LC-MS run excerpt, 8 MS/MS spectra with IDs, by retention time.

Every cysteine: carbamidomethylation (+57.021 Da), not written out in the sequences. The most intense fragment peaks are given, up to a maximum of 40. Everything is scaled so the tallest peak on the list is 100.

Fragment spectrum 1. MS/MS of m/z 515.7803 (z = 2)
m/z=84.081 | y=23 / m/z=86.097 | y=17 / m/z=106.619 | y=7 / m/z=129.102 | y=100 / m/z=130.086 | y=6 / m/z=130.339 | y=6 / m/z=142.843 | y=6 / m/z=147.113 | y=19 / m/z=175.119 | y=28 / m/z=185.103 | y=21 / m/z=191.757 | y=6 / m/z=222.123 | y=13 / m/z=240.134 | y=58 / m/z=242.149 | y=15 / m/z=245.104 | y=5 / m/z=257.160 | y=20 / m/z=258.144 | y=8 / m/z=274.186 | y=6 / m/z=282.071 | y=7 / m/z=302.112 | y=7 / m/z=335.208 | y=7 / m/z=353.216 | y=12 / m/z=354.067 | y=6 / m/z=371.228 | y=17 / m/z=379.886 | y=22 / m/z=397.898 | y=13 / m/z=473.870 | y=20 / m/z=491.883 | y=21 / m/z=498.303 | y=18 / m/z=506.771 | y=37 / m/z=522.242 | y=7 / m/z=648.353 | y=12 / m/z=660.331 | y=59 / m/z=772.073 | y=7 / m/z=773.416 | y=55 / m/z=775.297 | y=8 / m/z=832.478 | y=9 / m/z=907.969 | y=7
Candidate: EKIGNENVK
Estimated confidence: 90%
Mods: none
Theoretical neutral mass: 1029.5455 Da
Bond coverage: 3 of 8
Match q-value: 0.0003
Residues whose order the peaks leave open: E1-K2, G4-V8
Interpreted peaks:
m/z=84.081 | y=23 | ann=immonium K-NH3 / m/z=86.097 | y=17 | ann=immonium L/I / m/z=106.619 | y=7 | ann=unknown / m/z=129.102 | y=100 | ann=y1-H2O / m/z=130.086 | y=6 | ann=y1-NH3 / m/z=130.339 | y=6 | ann=unknown / m/z=142.843 | y=6 | ann=unknown / m/z=147.113 | y=19 | ann=y1 / m/z=175.119 | y=28 | ann=unknown / m/z=185.103 | y=21 | ann=unknown / m/z=191.757 | y=6 | ann=unknown / m/z=222.123 | y=13 | ann=unknown / m/z=240.134 | y=58 | ann=b2-H2O / m/z=242.149 | y=15 | ann=unknown / m/z=245.104 | y=5 | ann=unknown / m/z=257.160 | y=20 | ann=unknown / m/z=258.144 | y=8 | ann=b2 / m/z=274.186 | y=6 | ann=unknown / m/z=282.071 | y=7 | ann=unknown / m/z=302.112 | y=7 | ann=unknown / m/z=335.208 | y=7 | ann=unknown / m/z=353.216 | y=12 | ann=b3-H2O / m/z=354.067 | y=6 | ann=unknown / m/z=371.228 | y=17 | ann=b3 / m/z=379.886 | y=22 | ann=unknown / m/z=397.898 | y=13 | ann=unknown / m/z=473.870 | y=20 | ann=unknown / m/z=491.883 | y=21 | ann=unknown / m/z=498.303 | y=18 | ann=unknown / m/z=506.771 | y=37 | ann=p-H2O(2+) / m/z=522.242 | y=7 | ann=unknown / m/z=648.353 | y=12 | ann=unknown / m/z=660.331 | y=59 | ann=y6 / m/z=772.073 | y=7 | ann=unknown / m/z=773.416 | y=55 | ann=y7 / m/z=775.297 | y=8 | ann=unknown / m/z=832.478 | y=9 | ann=unknown / m/z=907.969 | y=7 | ann=unknown

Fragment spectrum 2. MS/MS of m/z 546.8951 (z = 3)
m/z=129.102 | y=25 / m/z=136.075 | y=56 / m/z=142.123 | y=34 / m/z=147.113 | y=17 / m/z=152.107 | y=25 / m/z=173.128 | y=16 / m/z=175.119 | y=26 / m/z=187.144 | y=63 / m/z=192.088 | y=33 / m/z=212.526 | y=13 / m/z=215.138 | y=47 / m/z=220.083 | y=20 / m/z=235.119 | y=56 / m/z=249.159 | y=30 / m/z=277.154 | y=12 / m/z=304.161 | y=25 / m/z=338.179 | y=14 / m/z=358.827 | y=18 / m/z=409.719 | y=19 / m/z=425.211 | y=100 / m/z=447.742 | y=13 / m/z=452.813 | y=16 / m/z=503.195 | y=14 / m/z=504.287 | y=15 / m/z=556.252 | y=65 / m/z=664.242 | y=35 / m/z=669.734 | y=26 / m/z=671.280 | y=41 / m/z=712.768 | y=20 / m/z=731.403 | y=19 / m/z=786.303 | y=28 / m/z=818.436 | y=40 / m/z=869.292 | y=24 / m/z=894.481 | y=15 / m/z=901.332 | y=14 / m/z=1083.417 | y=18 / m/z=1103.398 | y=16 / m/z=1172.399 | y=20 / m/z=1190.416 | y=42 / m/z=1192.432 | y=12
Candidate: LTPHSSDDDDMSYR
Estimated confidence: 99%
Mods: none
Theoretical neutral mass: 1637.6628 Da
Bond coverage: 11 of 13
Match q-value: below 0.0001
Residues whose order the peaks leave open: L1-T2, S6-D7
Interpreted peaks:
m/z=129.102 | y=25 | ann=unknown / m/z=136.075 | y=56 | ann=immonium Y / m/z=142.123 | y=34 | ann=unknown / m/z=147.113 | y=17 | ann=unknown / m/z=152.107 | y=25 | ann=unknown / m/z=173.128 | y=16 | ann=unknown / m/z=175.119 | y=26 | ann=y1 / m/z=187.144 | y=63 | ann=a2 / m/z=192.088 | y=33 | ann=unknown / m/z=212.526 | y=13 | ann=unknown / m/z=215.138 | y=47 | ann=b2 / m/z=220.083 | y=20 | ann=unknown / m/z=235.119 | y=56 | ann=int PH / m/z=249.159 | y=30 | ann=unknown / m/z=277.154 | y=12 | ann=unknown / m/z=304.161 | y=25 | ann=unknown / m/z=338.179 | y=14 | ann=y2 / m/z=358.827 | y=18 | ann=unknown / m/z=409.719 | y=19 | ann=unknown / m/z=425.211 | y=100 | ann=y3 / m/z=447.742 | y=13 | ann=unknown / m/z=452.813 | y=16 | ann=unknown / m/z=503.195 | y=14 | ann=unknown / m/z=504.287 | y=15 | ann=unknown / m/z=556.252 | y=65 | ann=y4 / m/z=664.242 | y=35 | ann=y11(2+) / m/z=669.734 | y=26 | ann=unknown / m/z=671.280 | y=41 | ann=y5 / m/z=712.768 | y=20 | ann=y12(2+) / m/z=731.403 | y=19 | ann=unknown / m/z=786.303 | y=28 | ann=y6 / m/z=818.436 | y=40 | ann=unknown / m/z=869.292 | y=24 | ann=unknown / m/z=894.481 | y=15 | ann=unknown / m/z=901.332 | y=14 | ann=y7 / m/z=1083.417 | y=18 | ann=b10 / m/z=1103.398 | y=16 | ann=y9 / m/z=1172.399 | y=20 | ann=y10-H2O / m/z=1190.416 | y=42 | ann=y10 / m/z=1192.432 | y=12 | ann=unknown

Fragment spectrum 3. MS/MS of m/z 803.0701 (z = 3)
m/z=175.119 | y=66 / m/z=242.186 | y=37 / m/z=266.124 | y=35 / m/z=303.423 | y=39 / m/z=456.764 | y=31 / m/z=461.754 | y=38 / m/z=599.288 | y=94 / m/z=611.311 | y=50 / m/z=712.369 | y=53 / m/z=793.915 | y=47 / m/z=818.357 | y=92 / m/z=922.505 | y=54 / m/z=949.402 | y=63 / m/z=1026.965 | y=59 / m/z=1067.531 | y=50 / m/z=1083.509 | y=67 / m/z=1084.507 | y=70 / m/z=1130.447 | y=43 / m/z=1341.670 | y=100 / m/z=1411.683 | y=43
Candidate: IKLGNGFHEDTESGPLISAEHR
Estimated confidence: 90%
Mods: none
Theoretical neutral mass: 2406.1928 Da
Bond coverage: 7 of 21
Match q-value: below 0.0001
Residues whose order the peaks leave open: I1-K2, G4-E9, D10-G14, P15-L16, S18-H21
Interpreted peaks:
m/z=175.119 | y=66 | ann=y1 / m/z=242.186 | y=37 | ann=b2 / m/z=266.124 | y=35 | ann=unknown / m/z=303.423 | y=39 | ann=unknown / m/z=456.764 | y=31 | ann=unknown / m/z=461.754 | y=38 | ann=y8(2+) / m/z=599.288 | y=94 | ann=y5 / m/z=611.311 | y=50 | ann=unknown / m/z=712.369 | y=53 | ann=y6 / m/z=793.915 | y=47 | ann=unknown / m/z=818.357 | y=92 | ann=unknown / m/z=922.505 | y=54 | ann=y8 / m/z=949.402 | y=63 | ann=unknown / m/z=1026.965 | y=59 | ann=y19(2+) / m/z=1067.531 | y=50 | ann=unknown / m/z=1083.509 | y=67 | ann=y20(2+) / m/z=1084.507 | y=70 | ann=unknown / m/z=1130.447 | y=43 | ann=unknown / m/z=1341.670 | y=100 | ann=unknown / m/z=1411.683 | y=43 | ann=y13

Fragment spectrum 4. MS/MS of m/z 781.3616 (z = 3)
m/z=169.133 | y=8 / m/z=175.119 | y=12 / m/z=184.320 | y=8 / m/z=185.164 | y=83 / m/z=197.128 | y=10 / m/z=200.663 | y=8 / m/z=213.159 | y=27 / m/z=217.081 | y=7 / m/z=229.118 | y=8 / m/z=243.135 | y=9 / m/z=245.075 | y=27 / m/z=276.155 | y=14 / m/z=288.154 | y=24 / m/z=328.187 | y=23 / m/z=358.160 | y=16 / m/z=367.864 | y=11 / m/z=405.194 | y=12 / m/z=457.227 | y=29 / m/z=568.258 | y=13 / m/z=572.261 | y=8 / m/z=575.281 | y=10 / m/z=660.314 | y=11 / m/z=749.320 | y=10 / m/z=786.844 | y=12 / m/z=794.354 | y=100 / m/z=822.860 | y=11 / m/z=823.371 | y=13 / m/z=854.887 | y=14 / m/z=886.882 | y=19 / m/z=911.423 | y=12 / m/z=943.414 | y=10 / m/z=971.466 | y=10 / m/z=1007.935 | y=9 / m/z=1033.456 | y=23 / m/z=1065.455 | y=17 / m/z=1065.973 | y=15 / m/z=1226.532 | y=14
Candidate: VIDEIEAAM(+15.99)KGM(+15.99)LDPEYEEK
Estimated confidence: 99%
Mods: oxidation on M9 and oxidation on M12
Theoretical neutral mass: 2341.0705 Da
Bond coverage: 10 of 19
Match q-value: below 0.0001
Residues whose order the peaks leave open: V1-I2, E6-A7, A8-K10, G11-D14, P15-E16, E19-K20
Interpreted peaks:
m/z=169.133 | y=8 | ann=unknown / m/z=175.119 | y=12 | ann=unknown / m/z=184.320 | y=8 | ann=unknown / m/z=185.164 | y=83 | ann=a2 / m/z=197.128 | y=10 | ann=unknown / m/z=200.663 | y=8 | ann=unknown / m/z=213.159 | y=27 | ann=b2 / m/z=217.081 | y=7 | ann=int DE-CO / m/z=229.118 | y=8 | ann=int ID / m/z=243.135 | y=9 | ann=unknown / m/z=245.075 | y=27 | ann=int DE / m/z=276.155 | y=14 | ann=y2 / m/z=288.154 | y=24 | ann=unknown / m/z=328.187 | y=23 | ann=b3 / m/z=358.160 | y=16 | ann=int IDE / m/z=367.864 | y=11 | ann=unknown / m/z=405.194 | y=12 | ann=y3 / m/z=457.227 | y=29 | ann=b4 / m/z=568.258 | y=13 | ann=y4 / m/z=572.261 | y=8 | ann=unknown / m/z=575.281 | y=10 | ann=unknown / m/z=660.314 | y=11 | ann=unknown / m/z=749.320 | y=10 | ann=unknown / m/z=786.844 | y=12 | ann=y13(2+) / m/z=794.354 | y=100 | ann=y6 / m/z=822.860 | y=11 | ann=unknown / m/z=823.371 | y=13 | ann=unknown / m/z=854.887 | y=14 | ann=y15-CH4SO(2+) / m/z=886.882 | y=19 | ann=y15(2+) / m/z=911.423 | y=12 | ann=y16-CH4SO(2+) / m/z=943.414 | y=10 | ann=y16(2+) / m/z=971.466 | y=10 | ann=unknown / m/z=1007.935 | y=9 | ann=y17(2+) / m/z=1033.456 | y=23 | ann=y18-CH4SO(2+) / m/z=1065.455 | y=17 | ann=y18(2+) / m/z=1065.973 | y=15 | ann=unknown / m/z=1226.532 | y=14 | ann=y10

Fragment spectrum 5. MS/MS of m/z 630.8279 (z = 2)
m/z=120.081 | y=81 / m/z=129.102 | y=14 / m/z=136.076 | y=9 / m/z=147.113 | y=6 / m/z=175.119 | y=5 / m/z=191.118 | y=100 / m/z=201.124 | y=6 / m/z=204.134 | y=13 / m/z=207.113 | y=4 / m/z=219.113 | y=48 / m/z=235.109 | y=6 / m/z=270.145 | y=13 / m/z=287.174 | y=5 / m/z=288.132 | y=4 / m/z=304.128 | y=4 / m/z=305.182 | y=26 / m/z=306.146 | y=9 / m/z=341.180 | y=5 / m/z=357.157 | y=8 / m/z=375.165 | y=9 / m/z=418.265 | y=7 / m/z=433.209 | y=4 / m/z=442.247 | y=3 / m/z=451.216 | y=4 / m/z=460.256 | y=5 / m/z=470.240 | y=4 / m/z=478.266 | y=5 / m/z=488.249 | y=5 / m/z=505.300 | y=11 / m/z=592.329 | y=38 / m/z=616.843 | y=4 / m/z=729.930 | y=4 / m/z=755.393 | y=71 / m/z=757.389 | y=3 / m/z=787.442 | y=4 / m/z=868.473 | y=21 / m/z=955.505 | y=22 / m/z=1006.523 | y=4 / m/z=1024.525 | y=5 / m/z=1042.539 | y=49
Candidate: AFSSLYSSITGK
Estimated confidence: 99%
Mods: none
Theoretical neutral mass: 1259.6398 Da
Bond coverage: 10 of 11
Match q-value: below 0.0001
Residues whose order the peaks leave open: A1-F2
Interpreted peaks:
m/z=120.081 | y=81 | ann=immonium F / m/z=129.102 | y=14 | ann=y1-H2O / m/z=136.076 | y=9 | ann=immonium Y / m/z=147.113 | y=6 | ann=y1 / m/z=175.119 | y=5 | ann=unknown / m/z=191.118 | y=100 | ann=a2 / m/z=201.124 | y=6 | ann=int SL / m/z=204.134 | y=13 | ann=y2 / m/z=207.113 | y=4 | ann=int FS-CO / m/z=219.113 | y=48 | ann=b2 / m/z=235.109 | y=6 | ann=int FS / m/z=270.145 | y=13 | ann=unknown / m/z=287.174 | y=5 | ann=y3-H2O / m/z=288.132 | y=4 | ann=b3-H2O / m/z=304.128 | y=4 | ann=unknown / m/z=305.182 | y=26 | ann=y3 / m/z=306.146 | y=9 | ann=b3 / m/z=341.180 | y=5 | ann=unknown / m/z=357.157 | y=8 | ann=unknown / m/z=375.165 | y=9 | ann=b4-H2O / m/z=418.265 | y=7 | ann=y4 / m/z=433.209 | y=4 | ann=unknown / m/z=442.247 | y=3 | ann=unknown / m/z=451.216 | y=4 | ann=int SSLY / m/z=460.256 | y=5 | ann=unknown / m/z=470.240 | y=4 | ann=unknown / m/z=478.266 | y=5 | ann=unknown / m/z=488.249 | y=5 | ann=b5-H2O / m/z=505.300 | y=11 | ann=y5 / m/z=592.329 | y=38 | ann=y6 / m/z=616.843 | y=4 | ann=unknown / m/z=729.930 | y=4 | ann=unknown / m/z=755.393 | y=71 | ann=y7 / m/z=757.389 | y=3 | ann=unknown / m/z=787.442 | y=4 | ann=unknown / m/z=868.473 | y=21 | ann=y8 / m/z=955.505 | y=22 | ann=y9 / m/z=1006.523 | y=4 | ann=unknown / m/z=1024.525 | y=5 | ann=y10-H2O / m/z=1042.539 | y=49 | ann=y10

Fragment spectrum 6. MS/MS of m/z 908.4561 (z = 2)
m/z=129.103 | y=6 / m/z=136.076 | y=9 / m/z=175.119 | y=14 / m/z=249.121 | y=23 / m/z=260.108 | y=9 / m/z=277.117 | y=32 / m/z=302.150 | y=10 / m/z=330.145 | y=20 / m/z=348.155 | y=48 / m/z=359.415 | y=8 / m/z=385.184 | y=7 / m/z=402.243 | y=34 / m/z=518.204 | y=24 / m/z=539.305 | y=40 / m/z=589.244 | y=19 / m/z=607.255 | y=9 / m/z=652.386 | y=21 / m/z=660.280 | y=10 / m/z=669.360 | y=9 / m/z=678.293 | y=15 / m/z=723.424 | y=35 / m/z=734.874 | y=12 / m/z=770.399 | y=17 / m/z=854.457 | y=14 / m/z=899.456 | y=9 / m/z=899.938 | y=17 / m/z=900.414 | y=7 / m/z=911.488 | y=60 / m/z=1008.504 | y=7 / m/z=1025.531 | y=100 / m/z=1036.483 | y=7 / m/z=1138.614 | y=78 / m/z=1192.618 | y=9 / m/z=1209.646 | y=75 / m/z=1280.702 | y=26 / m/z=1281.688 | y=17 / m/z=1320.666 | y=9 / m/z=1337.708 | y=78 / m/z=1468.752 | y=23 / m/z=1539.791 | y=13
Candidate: EFAMGAALNGMALHGGLR
Estimated confidence: 99%
Mods: none
Theoretical neutral mass: 1814.8920 Da
Bond coverage: 13 of 17
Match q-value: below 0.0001
Residues whose order the peaks leave open: E1-F2, G10-M11, G15-L17
Interpreted peaks:
m/z=129.103 | y=6 | ann=unknown / m/z=136.076 | y=9 | ann=unknown / m/z=175.119 | y=14 | ann=y1 / m/z=249.121 | y=23 | ann=a2 / m/z=260.108 | y=9 | ann=int AMG / m/z=277.117 | y=32 | ann=b2 / m/z=302.150 | y=10 | ann=unknown / m/z=330.145 | y=20 | ann=b3-H2O / m/z=348.155 | y=48 | ann=b3 / m/z=359.415 | y=8 | ann=unknown / m/z=385.184 | y=7 | ann=unknown / m/z=402.243 | y=34 | ann=y4 / m/z=518.204 | y=24 | ann=b5-H2O / m/z=539.305 | y=40 | ann=y5 / m/z=589.244 | y=19 | ann=b6-H2O / m/z=607.255 | y=9 | ann=b6 / m/z=652.386 | y=21 | ann=y6 / m/z=660.280 | y=10 | ann=b7-H2O / m/z=669.360 | y=9 | ann=y14(2+) / m/z=678.293 | y=15 | ann=b7 / m/z=723.424 | y=35 | ann=y7 / m/z=734.874 | y=12 | ann=y15(2+) / m/z=770.399 | y=17 | ann=y16(2+) / m/z=854.457 | y=14 | ann=unknown / m/z=899.456 | y=9 | ann=p-H2O(2+) / m/z=899.938 | y=17 | ann=p-NH3(2+) / m/z=900.414 | y=7 | ann=unknown / m/z=911.488 | y=60 | ann=y9 / m/z=1008.504 | y=7 | ann=y10-NH3 / m/z=1025.531 | y=100 | ann=y10 / m/z=1036.483 | y=7 | ann=unknown / m/z=1138.614 | y=78 | ann=y11 / m/z=1192.618 | y=9 | ann=y12-NH3 / m/z=1209.646 | y=75 | ann=y12 / m/z=1280.702 | y=26 | ann=y13 / m/z=1281.688 | y=17 | ann=unknown / m/z=1320.666 | y=9 | ann=unknown / m/z=1337.708 | y=78 | ann=y14 / m/z=1468.752 | y=23 | ann=y15 / m/z=1539.791 | y=13 | ann=y16

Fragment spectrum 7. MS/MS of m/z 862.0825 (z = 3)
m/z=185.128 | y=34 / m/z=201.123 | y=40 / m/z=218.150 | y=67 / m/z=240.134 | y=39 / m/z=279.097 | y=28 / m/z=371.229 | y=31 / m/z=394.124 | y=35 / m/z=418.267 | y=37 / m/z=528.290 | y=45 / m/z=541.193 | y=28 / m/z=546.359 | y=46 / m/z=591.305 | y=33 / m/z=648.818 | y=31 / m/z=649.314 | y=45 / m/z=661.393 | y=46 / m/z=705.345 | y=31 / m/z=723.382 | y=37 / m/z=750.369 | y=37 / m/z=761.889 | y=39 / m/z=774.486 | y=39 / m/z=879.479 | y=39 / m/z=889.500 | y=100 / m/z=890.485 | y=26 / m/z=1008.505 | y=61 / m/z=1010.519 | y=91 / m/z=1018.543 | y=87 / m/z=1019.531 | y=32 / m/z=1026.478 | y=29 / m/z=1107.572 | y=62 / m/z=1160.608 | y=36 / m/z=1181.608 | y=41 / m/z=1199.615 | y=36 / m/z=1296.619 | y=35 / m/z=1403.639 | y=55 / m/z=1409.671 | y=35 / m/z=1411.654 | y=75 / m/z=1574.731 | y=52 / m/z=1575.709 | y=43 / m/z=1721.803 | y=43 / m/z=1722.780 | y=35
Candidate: KELYDTIFYDDYEDLDKSIAK
Estimated confidence: 99%
Mods: none
Theoretical neutral mass: 2583.2268 Da
Bond coverage: 15 of 20
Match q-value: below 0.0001
Residues whose order the peaks leave open: K1-L3, Y4-D5, S18-I19, A20-K21
Interpreted peaks:
m/z=185.128 | y=34 | ann=int IA / m/z=201.123 | y=40 | ann=y2-NH3 / m/z=218.150 | y=67 | ann=y2 / m/z=240.134 | y=39 | ann=b2-H2O / m/z=279.097 | y=28 | ann=int YD / m/z=371.229 | y=31 | ann=b3 / m/z=394.124 | y=35 | ann=int YDD / m/z=418.267 | y=37 | ann=y4 / m/z=528.290 | y=45 | ann=unknown / m/z=541.193 | y=28 | ann=int FYDD / m/z=546.359 | y=46 | ann=y5 / m/z=591.305 | y=33 | ann=y10(2+) / m/z=648.818 | y=31 | ann=y11(2+) / m/z=649.314 | y=45 | ann=b5 / m/z=661.393 | y=46 | ann=y6 / m/z=705.345 | y=31 | ann=unknown / m/z=723.382 | y=37 | ann=unknown / m/z=750.369 | y=37 | ann=b6 / m/z=761.889 | y=39 | ann=unknown / m/z=774.486 | y=39 | ann=y7 / m/z=879.479 | y=39 | ann=unknown / m/z=889.500 | y=100 | ann=y8 / m/z=890.485 | y=26 | ann=unknown / m/z=1008.505 | y=61 | ann=unknown / m/z=1010.519 | y=91 | ann=b8 / m/z=1018.543 | y=87 | ann=y9 / m/z=1019.531 | y=32 | ann=unknown / m/z=1026.478 | y=29 | ann=unknown / m/z=1107.572 | y=62 | ann=unknown / m/z=1160.608 | y=36 | ann=unknown / m/z=1181.608 | y=41 | ann=y10 / m/z=1199.615 | y=36 | ann=unknown / m/z=1296.619 | y=35 | ann=y11 / m/z=1403.639 | y=55 | ann=b11 / m/z=1409.671 | y=35 | ann=unknown / m/z=1411.654 | y=75 | ann=y12 / m/z=1574.731 | y=52 | ann=y13 / m/z=1575.709 | y=43 | ann=unknown / m/z=1721.803 | y=43 | ann=y14 / m/z=1722.780 | y=35 | ann=unknown

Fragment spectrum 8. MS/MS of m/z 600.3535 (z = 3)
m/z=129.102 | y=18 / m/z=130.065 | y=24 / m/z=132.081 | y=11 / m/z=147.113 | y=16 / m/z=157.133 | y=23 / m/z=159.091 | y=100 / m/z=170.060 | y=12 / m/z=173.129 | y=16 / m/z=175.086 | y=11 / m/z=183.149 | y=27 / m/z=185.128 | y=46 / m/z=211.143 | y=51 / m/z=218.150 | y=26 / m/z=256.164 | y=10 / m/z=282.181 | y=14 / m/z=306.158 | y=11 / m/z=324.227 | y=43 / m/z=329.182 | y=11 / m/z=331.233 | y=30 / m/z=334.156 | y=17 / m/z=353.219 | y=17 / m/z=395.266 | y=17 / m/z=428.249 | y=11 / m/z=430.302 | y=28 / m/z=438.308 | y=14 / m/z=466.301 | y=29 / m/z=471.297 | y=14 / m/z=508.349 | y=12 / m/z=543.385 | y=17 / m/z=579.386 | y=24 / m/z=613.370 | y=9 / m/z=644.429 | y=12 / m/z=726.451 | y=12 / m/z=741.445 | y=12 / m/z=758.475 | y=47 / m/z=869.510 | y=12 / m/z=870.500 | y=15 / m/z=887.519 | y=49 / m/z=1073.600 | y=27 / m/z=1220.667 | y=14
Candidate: LAAPLIFWENTLVIAK
Estimated confidence: 99%
Mods: none
Theoretical neutral mass: 1798.0393 Da
Bond coverage: 14 of 15
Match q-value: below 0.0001
Residues whose order the peaks leave open: L1-A2
Interpreted peaks:
m/z=129.102 | y=18 | ann=y1-H2O / m/z=130.065 | y=24 | ann=unknown / m/z=132.081 | y=11 | ann=unknown / m/z=147.113 | y=16 | ann=y1 / m/z=157.133 | y=23 | ann=a2 / m/z=159.091 | y=100 | ann=immonium W / m/z=170.060 | y=12 | ann=unknown / m/z=173.129 | y=16 | ann=unknown / m/z=175.086 | y=11 | ann=unknown / m/z=183.149 | y=27 | ann=int PL-CO / m/z=185.128 | y=46 | ann=b2 / m/z=211.143 | y=51 | ann=int PL / m/z=218.150 | y=26 | ann=y2 / m/z=256.164 | y=10 | ann=b3 / m/z=282.181 | y=14 | ann=int APL / m/z=306.158 | y=11 | ann=int FW-CO / m/z=324.227 | y=43 | ann=int PLI / m/z=329.182 | y=11 | ann=int NTL / m/z=331.233 | y=30 | ann=y3 / m/z=334.156 | y=17 | ann=int FW / m/z=353.219 | y=17 | ann=b4 / m/z=395.266 | y=17 | ann=int APLI / m/z=428.249 | y=11 | ann=int NTLV / m/z=430.302 | y=28 | ann=y4 / m/z=438.308 | y=14 | ann=a5 / m/z=466.301 | y=29 | ann=b5 / m/z=471.297 | y=14 | ann=int PLIF / m/z=508.349 | y=12 | ann=unknown / m/z=543.385 | y=17 | ann=y5 / m/z=579.386 | y=24 | ann=b6 / m/z=613.370 | y=9 | ann=unknown / m/z=644.429 | y=12 | ann=y6 / m/z=726.451 | y=12 | ann=b7 / m/z=741.445 | y=12 | ann=y7-NH3 / m/z=758.475 | y=47 | ann=y7 / m/z=869.510 | y=12 | ann=y8-H2O / m/z=870.500 | y=15 | ann=unknown / m/z=887.519 | y=49 | ann=y8 / m/z=1073.600 | y=27 | ann=y9 / m/z=1220.667 | y=14 | ann=y10

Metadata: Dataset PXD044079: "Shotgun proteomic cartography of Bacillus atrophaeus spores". The sample was obtained from Bacillus atrophaeus ATCC 9372. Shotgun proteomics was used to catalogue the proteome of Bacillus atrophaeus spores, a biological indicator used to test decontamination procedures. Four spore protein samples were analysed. Sample conditions: strain: ATCC 9372; material: spores; extract: SDS-PAGE single band, trypsin digest. Proteins were cut into peptides with trypsin. MS instrument: Q Exactive HF.